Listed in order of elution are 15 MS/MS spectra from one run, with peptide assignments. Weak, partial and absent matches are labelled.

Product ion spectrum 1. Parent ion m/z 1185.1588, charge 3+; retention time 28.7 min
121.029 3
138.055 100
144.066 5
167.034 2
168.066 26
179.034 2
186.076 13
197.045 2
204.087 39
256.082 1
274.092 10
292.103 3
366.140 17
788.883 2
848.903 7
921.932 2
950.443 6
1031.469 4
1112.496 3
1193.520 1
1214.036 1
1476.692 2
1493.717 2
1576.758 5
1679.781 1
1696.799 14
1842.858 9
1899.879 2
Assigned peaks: no assignments
Rank 1: unknown

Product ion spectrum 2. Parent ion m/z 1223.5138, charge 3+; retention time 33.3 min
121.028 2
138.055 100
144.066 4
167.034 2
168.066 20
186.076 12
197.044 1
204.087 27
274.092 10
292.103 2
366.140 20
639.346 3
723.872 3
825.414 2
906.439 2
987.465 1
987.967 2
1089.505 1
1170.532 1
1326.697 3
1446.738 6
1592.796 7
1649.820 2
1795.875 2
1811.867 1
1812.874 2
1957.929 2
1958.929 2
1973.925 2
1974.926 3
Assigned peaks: no assignments
Rank 1: not identified

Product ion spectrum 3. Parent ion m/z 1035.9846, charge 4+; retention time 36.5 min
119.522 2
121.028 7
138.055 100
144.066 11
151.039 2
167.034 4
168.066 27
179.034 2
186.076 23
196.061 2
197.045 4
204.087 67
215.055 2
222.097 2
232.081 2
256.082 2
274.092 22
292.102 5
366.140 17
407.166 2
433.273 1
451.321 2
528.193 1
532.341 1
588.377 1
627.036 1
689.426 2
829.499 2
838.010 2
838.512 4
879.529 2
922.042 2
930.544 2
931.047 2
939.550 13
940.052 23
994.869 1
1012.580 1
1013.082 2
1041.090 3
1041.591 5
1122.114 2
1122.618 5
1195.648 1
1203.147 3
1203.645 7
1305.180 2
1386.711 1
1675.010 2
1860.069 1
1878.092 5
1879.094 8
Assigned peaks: y1 at 451.321 | y2 at 588.377 | y3 at 689.426 | b1 at 433.273 | b2 at 532.341 | y6-H2O at 1012.580 | oxonium HexNAc fragment at 138.055 | oxonium HexNAc fragment at 144.066 | oxonium HexNAc-2H2O at 168.066 | oxonium HexNAc-H2O at 186.076 | oxonium HexNAc at 204.087 | oxonium NeuAc-H2O at 274.092 | oxonium NeuAc at 292.102 | oxonium HexHexNAc at 366.140 | oxonium Hex2HexNAc at 528.193 | Y0++ at 838.010 | Y1++ at 939.550 | Y2++ at 1041.090 | Y3++ at 1122.114 | Y4++ at 1203.147 | Y0 at 1675.010 | Y1 at 1878.092 | Y1++ isotope at 940.052 | Y2++ isotope at 1041.591 | Y3++ isotope at 1122.618 | Y4++ isotope at 1203.645 | Y1 isotope at 1879.094
Rank 1: (tmtpro)-QVIQN(HexNAc6Hex5Fuc1NeuAc1)VTHK(tmtpro)
Reliability: 90%

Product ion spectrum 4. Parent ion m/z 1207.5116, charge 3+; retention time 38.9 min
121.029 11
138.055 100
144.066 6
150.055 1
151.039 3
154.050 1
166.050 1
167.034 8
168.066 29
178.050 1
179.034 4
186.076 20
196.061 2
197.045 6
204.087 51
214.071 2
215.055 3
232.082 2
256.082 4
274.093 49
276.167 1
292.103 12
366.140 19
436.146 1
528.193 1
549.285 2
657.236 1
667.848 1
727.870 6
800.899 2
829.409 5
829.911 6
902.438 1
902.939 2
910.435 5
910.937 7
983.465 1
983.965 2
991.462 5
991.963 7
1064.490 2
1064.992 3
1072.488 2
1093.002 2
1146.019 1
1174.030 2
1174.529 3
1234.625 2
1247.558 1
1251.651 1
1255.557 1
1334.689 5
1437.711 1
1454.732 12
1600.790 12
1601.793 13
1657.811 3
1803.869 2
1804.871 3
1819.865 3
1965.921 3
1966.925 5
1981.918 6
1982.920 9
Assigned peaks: y2 at 276.167 | b2 at 549.285 | oxonium HexNAc fragment at 138.055 | oxonium HexNAc fragment at 144.066 | oxonium HexNAc-2H2O at 168.066 | oxonium HexNAc-H2O at 186.076 | oxonium HexNAc at 204.087 | oxonium NeuAc-H2O at 274.093 | oxonium NeuAc at 292.103 | oxonium HexHexNAc at 366.140 | oxonium Hex2HexNAc at 528.193 | oxonium HexHexNAcNeuAc at 657.236 | Y1++ at 727.870 | Y1+Fuc++ at 800.899 | Y2++ at 829.409 | Y2+Fuc++ at 902.438 | Y3++ at 910.435 | Y4++ at 991.462 | Y5++ at 1072.488 | Y0 at 1251.651 | Y1 at 1454.732 | Y1+Fuc at 1600.790 | Y2 at 1657.811 | Y2+Fuc at 1803.869 | Y3 at 1819.865 | Y4 at 1981.918 | Y2++ isotope at 829.911 | Y2+Fuc++ isotope at 902.939 | Y3++ isotope at 910.937 | Y4++ isotope at 991.963 | Y1+Fuc isotope at 1601.793 | Y2+Fuc isotope at 1804.871 | Y4 isotope at 1982.920
Rank 1: (tmtpro)-EDALNETR plus an N-glycan near 2368 Da; its composition is open, taking the precursor as the M+1 isotope peak
Reliability: 90%

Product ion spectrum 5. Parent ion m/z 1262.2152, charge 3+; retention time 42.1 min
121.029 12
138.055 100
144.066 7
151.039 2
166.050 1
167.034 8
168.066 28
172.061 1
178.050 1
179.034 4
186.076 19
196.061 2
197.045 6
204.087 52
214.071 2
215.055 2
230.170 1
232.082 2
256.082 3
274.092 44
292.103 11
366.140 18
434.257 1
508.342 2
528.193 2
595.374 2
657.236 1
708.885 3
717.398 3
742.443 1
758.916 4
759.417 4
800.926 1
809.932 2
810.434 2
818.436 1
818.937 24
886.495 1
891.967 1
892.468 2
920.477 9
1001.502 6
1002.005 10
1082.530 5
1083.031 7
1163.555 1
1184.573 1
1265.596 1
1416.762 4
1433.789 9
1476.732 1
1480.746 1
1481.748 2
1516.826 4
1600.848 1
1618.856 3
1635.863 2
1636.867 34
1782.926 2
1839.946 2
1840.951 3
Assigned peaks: y2 at 508.342 | y3 at 595.374 | y4 at 742.443 | y6 at 886.495 | b1 at 434.257 | oxonium HexNAc fragment at 138.055 | oxonium HexNAc fragment at 144.066 | oxonium HexNAc-2H2O at 168.066 | oxonium HexNAc-H2O at 186.076 | oxonium HexNAc at 204.087 | oxonium NeuAc-H2O at 274.092 | oxonium NeuAc at 292.103 | oxonium HexHexNAc at 366.140 | oxonium Hex2HexNAc at 528.193 | oxonium HexHexNAcNeuAc at 657.236 | Y0++ at 717.398 | Y1++ at 818.937 | Y1+Fuc++ at 891.967 | Y2++ at 920.477 | Y3++ at 1001.502 | Y4++ at 1082.530 | Y5++ at 1163.555 | Y0 at 1433.789 | Y1 at 1636.867 | Y1+Fuc at 1782.926 | Y2 at 1839.946 | Y1+Fuc++ isotope at 892.468 | Y3++ isotope at 1002.005 | Y4++ isotope at 1083.031 | Y2 isotope at 1840.951
Rank 1: (tmtpro)-EN(HexNAc4Hex5Fuc1NeuAc2)GSFSGK(tmtpro)
Reliability: 90%

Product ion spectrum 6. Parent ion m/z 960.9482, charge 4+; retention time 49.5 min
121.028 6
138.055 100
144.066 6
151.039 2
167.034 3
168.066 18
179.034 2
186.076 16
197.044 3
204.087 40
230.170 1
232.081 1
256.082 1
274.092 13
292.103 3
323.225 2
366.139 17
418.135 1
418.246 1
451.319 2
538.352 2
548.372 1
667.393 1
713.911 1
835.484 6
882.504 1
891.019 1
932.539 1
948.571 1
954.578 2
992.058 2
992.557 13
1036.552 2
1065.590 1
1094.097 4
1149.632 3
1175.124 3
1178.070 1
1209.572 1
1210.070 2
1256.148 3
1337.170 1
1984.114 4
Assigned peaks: y1 at 451.319 | y2 at 538.352 | y3 at 667.393 | y5 at 835.484 | y5++ at 418.246 | y6 at 948.571 | oxonium HexNAc fragment at 138.055 | oxonium HexNAc fragment at 144.066 | oxonium HexNAc-2H2O at 168.066 | oxonium HexNAc-H2O at 186.076 | oxonium HexNAc at 204.087 | oxonium NeuAc-H2O at 274.092 | oxonium NeuAc at 292.103 | oxonium HexHexNAc at 366.139 | Y0++ at 891.019 | Y1++ at 992.557 | Y1+Fuc++ at 1065.590 | Y2++ at 1094.097 | Y3++ at 1175.124 | Y4++ at 1256.148 | Y5++ at 1337.170 | Y1 at 1984.114
Rank 1: (tmtpro)-N(HexNAc4Hex5Fuc1NeuAc1)ETLALPAESK(tmtpro)
Reliability: 90%

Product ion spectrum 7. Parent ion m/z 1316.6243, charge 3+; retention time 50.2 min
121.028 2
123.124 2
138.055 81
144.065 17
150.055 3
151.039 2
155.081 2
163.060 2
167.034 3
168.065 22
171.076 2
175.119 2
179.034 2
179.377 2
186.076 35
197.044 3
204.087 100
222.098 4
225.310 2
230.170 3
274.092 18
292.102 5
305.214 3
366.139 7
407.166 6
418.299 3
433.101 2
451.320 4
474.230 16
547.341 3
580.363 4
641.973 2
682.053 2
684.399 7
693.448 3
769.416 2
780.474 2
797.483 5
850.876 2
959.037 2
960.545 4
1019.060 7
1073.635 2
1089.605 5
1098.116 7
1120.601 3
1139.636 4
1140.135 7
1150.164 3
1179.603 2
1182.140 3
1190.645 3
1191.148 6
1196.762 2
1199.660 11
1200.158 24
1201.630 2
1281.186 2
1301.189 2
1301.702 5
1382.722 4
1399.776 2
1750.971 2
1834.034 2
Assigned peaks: y1 at 451.320 | y2 at 580.363 | y3 at 693.448 | y4 at 780.474 | b1 at 418.299 | b2 at 547.341 | b3 at 684.399 | b4 at 797.483 | b5 at 960.545 | b6 at 1073.635 | oxonium HexNAc fragment at 138.055 | oxonium HexNAc fragment at 144.065 | oxonium HexNAc-2H2O at 168.065 | oxonium HexNAc-H2O at 186.076 | oxonium HexNAc at 204.087 | oxonium NeuAc-H2O at 274.092 | oxonium NeuAc at 292.102 | oxonium HexHexNAc at 366.139 | Y0++ at 1098.116 | Y1++ at 1199.660 | Y2++ at 1301.189 | tag ion at 305.214 | Y1++ isotope at 1200.158
Rank 1: (tmtpro)-LEHLYLNN(HexNAc4Hex4NeuAc1)NSIEK(tmtpro) selected as M+1
Reliability: 90%

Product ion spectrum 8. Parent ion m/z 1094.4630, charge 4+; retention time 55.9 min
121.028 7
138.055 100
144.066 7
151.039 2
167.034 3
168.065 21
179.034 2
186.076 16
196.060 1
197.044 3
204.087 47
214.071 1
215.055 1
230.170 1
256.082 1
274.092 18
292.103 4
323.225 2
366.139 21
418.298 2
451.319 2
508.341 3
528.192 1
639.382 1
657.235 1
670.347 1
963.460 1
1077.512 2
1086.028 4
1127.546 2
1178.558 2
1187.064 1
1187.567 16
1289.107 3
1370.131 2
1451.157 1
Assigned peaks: no assignments
Rank 1: no peptide assigned

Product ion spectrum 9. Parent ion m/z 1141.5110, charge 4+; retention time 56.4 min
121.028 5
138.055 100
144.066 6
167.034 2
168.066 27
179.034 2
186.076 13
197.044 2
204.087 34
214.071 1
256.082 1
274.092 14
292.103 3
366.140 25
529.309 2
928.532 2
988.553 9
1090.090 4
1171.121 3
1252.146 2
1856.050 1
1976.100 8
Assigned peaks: no assignments
Rank 1: no peptide assigned

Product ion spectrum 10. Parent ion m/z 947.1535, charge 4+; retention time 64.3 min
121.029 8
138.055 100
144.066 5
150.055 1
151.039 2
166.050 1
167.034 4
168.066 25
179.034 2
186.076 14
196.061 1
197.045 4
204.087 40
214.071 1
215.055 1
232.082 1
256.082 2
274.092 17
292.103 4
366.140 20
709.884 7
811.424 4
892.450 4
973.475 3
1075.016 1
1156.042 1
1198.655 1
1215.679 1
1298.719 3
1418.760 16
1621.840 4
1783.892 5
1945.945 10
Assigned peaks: no assignments
Rank 1: unknown

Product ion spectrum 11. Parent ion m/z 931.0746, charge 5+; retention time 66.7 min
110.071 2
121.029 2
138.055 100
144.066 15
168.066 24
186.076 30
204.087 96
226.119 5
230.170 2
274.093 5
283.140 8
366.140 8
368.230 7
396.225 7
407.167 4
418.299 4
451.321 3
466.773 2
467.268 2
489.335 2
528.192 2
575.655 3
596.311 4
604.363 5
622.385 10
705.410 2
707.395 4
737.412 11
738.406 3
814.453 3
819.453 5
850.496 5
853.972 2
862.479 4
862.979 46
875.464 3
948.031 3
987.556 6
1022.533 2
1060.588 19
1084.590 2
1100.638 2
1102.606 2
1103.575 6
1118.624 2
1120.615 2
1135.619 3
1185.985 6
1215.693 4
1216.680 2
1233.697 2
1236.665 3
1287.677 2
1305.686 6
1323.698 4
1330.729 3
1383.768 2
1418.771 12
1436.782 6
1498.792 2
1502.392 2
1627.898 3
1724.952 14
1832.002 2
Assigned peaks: no assignments
Rank 1: no confident match

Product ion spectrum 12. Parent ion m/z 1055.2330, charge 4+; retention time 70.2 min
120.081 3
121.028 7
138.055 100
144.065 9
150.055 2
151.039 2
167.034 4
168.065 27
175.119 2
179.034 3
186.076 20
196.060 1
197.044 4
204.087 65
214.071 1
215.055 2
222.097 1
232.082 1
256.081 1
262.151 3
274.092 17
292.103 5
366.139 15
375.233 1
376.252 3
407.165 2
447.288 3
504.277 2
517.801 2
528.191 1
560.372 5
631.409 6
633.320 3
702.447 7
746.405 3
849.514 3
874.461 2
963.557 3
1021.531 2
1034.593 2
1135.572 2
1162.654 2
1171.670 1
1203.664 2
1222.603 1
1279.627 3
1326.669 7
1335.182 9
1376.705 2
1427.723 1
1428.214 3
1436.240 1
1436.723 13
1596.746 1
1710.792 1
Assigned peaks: y1 at 175.119 | y2 at 262.151 | y3 at 375.233 | y4 at 504.277 | y5 at 633.320 | y6 at 746.405 | y7 at 874.461 | y8 at 1021.531 | y9 at 1135.572 | y10 at 1222.603 | y11 at 1279.627 | b1 at 376.252 | b2 at 447.288 | b3 at 560.372 | b4 at 631.409 | b5 at 702.447 | b6 at 849.514 | b7 at 963.557 | b8 at 1034.593 | b9 at 1162.654 | oxonium HexNAc fragment at 138.055 | oxonium HexNAc fragment at 144.065 | oxonium HexNAc-2H2O at 168.065 | oxonium HexNAc-H2O at 186.076 | oxonium HexNAc at 204.087 | oxonium NeuAc-H2O at 274.092 | oxonium NeuAc at 292.103 | oxonium HexHexNAc at 366.139 | oxonium Hex2HexNAc at 528.191 | Y0++ at 1335.182 | Y1++ at 1436.723 | immonium F at 120.081
Rank 1: (tmtpro)-AALAAFNAQNN(HexNAc3Hex4NeuAc1)GSNFQLEEISR
Reliability: 90%

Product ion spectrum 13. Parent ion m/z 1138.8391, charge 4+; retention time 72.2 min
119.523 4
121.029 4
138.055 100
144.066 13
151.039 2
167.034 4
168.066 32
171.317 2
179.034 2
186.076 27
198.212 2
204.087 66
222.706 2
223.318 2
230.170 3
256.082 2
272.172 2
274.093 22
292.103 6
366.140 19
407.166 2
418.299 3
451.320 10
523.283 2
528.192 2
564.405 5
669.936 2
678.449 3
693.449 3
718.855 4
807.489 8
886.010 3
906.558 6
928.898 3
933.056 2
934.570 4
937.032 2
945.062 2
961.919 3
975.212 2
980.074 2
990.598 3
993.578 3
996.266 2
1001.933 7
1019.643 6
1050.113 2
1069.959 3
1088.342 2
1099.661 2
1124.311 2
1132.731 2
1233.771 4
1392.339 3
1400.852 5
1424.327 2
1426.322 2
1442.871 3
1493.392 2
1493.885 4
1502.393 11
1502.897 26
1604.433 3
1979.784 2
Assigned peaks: y1 at 451.320 | y2 at 564.405 | y3 at 693.449 | y4 at 807.489 | y5 at 906.558 | y6 at 1019.643 | y7 at 1132.731 | y8 at 1233.771 | b1 at 418.299 | b3 at 678.449 | b6++ at 669.936 | oxonium HexNAc fragment at 138.055 | oxonium HexNAc fragment at 144.066 | oxonium HexNAc-2H2O at 168.066 | oxonium HexNAc-H2O at 186.076 | oxonium HexNAc at 204.087 | oxonium NeuAc-H2O at 274.093 | oxonium NeuAc at 292.103 | oxonium HexHexNAc at 366.140 | oxonium Hex2HexNAc at 528.192 | Y1+++ at 1001.933 | Y0++ at 1400.852 | Y1++ at 1502.393 | Y1++ isotope at 1502.897
Rank 1: (tmtpro)-IFLK(tmtpro)EVN(HexNAc4Hex4NeuAc1)DTLLVNELK(tmtpro)
Reliability: 90%

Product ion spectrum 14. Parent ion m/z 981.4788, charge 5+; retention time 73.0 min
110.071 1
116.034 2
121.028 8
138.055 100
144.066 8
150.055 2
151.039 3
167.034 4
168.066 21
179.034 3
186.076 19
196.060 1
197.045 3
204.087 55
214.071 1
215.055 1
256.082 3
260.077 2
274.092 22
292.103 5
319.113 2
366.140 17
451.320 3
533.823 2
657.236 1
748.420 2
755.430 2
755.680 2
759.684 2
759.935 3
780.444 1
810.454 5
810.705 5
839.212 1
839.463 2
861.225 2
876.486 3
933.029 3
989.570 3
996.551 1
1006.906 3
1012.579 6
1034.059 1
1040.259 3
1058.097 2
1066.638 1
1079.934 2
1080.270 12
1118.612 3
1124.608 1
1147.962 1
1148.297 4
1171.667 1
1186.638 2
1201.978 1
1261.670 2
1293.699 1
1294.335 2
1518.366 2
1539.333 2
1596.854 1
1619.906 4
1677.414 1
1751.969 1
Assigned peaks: y1 at 451.320 | y7 at 1171.667 | b4 at 1066.638 | b4++ at 533.823 | b10 at 1751.969 | b10++ at 876.486 | b11++ at 933.029 | b12++ at 989.570 | b13++ at 1058.097 | b14+++ at 748.420 | y15-H2O++ at 1034.059 | b9-NH3 at 1619.906 | b9-NH3++ at 810.454 | oxonium HexNAc fragment at 138.055 | oxonium HexNAc fragment at 144.066 | oxonium HexNAc-2H2O at 168.066 | oxonium HexNAc-H2O at 186.076 | oxonium HexNAc at 204.087 | oxonium HexHexNAc at 366.140 | Y0++++ at 759.684 | Y2++++ at 861.225 | Y0+++ at 1012.579 | Y1+++ at 1080.270 | Y2+++ at 1147.962 | Y3+++ at 1201.978 | Y0++ at 1518.366 | immonium H at 110.071 | Y0++++ isotope at 759.935 | Y2+++ isotope at 1148.297
Rank 1: (tmtpro)-VDK(tmtpro)DLQSLEDILHQVENK(tmtpro) plus an N-glycan near 1867 Da; its composition is open, taking the precursor as the M+1 isotope peak
Reliability: 90%

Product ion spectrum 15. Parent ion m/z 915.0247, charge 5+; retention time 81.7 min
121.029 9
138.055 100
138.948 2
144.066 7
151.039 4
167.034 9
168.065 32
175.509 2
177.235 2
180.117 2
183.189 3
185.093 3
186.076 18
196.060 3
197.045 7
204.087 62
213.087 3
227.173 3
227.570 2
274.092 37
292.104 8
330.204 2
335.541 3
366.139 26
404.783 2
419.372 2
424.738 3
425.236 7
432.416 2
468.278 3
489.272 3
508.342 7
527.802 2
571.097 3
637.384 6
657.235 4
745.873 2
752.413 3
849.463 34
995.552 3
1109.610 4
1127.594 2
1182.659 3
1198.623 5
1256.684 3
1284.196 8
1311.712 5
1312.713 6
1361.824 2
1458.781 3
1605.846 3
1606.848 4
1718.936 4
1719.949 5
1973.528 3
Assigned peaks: y2 at 508.342 | y3 at 637.384 | y5 at 849.463 | y5++ at 425.236 | y7 at 1109.610 | y8 at 1256.684 | b1 at 468.278 | b7 at 995.552 | oxonium HexNAc fragment at 138.055 | oxonium HexNAc fragment at 144.066 | oxonium HexNAc-2H2O at 168.065 | oxonium HexNAc-H2O at 186.076 | oxonium HexNAc at 204.087 | oxonium NeuAc-H2O at 274.092 | oxonium NeuAc at 292.104 | oxonium HexHexNAc at 366.139 | oxonium HexHexNAcNeuAc at 657.235 | Y0++ at 1182.659 | Y1++ at 1284.196 | internal PD-CO at 185.093 | internal PD at 213.087
Rank 1: (tmtpro)-YLGN(HexNAc4Hex5NeuAc2)ATAIFFLPDEGK(tmtpro) selected as M+2
Reliability: 90%

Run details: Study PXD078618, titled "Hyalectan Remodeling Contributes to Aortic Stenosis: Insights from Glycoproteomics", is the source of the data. Sample source (organism): Homo sapiens. Glycoproteomic profiling of human aortic valve leaflets to study extracellular matrix and proteoglycan (hyalectan) remodeling in calcific aortic valve disease. Control valves from transplant donors were compared with noncalcified and calcified regions of diseased valves, multiplexed by TMTpro labelling with a pooled reference channel. Conditions of this sample: material: aortic valve leaflet; extract: guanidine HCl extract, glycopeptide enriched (HILIC-Z); multiplexed groups: control valve, noncalcified and calcified regions of diseased valve, pooled reference. Proteins were digested with trypsin. The measurements used Orbitrap Ascend as the mass spectrometer and HCD for fragmentation.